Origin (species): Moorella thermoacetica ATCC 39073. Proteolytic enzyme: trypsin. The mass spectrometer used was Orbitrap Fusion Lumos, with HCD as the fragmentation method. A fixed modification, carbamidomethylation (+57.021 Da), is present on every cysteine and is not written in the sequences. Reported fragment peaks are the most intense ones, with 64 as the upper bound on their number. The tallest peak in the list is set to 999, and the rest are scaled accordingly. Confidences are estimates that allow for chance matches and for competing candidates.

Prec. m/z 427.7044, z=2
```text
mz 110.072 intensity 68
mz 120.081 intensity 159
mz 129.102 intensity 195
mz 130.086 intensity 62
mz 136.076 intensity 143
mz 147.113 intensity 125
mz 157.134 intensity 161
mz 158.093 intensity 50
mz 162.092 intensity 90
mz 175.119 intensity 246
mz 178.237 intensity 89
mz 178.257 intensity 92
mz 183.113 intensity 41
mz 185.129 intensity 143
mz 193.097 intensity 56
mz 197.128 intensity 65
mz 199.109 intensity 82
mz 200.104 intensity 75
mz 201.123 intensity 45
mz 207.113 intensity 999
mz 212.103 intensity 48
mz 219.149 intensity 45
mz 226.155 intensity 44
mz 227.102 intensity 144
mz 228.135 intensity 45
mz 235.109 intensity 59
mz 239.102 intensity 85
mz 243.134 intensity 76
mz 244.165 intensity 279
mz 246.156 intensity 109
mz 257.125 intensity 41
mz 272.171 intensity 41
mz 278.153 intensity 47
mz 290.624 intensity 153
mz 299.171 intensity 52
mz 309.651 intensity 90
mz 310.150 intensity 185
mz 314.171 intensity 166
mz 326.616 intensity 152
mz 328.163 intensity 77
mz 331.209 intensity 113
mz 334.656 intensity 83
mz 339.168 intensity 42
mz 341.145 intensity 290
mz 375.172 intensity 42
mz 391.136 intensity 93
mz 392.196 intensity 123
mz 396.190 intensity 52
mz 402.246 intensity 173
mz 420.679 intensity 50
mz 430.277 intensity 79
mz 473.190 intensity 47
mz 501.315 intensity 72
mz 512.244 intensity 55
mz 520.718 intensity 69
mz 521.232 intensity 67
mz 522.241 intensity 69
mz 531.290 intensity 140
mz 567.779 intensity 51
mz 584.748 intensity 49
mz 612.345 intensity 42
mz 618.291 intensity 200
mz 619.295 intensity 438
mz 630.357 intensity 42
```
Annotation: {"y1": 175.119, "y4": 402.246, "y5": 531.290, "y2": 246.156, "y1-NH3": 158.093}
Leading candidate: (pyro)-QDPEGVAR
Reliability: 90%
PTMs: cyclisation to pyroglutamate on the N-terminus | Formula: C35H55N11O14 | Calculated monoisotopic mass: 853.3930 Da | Explained intensity: 10% | Backbone bonds with an ion: 4 of 7 | Measured neutral mass: 853.394 Da | Residues the ladder does not order: Q1-P3, G5-V6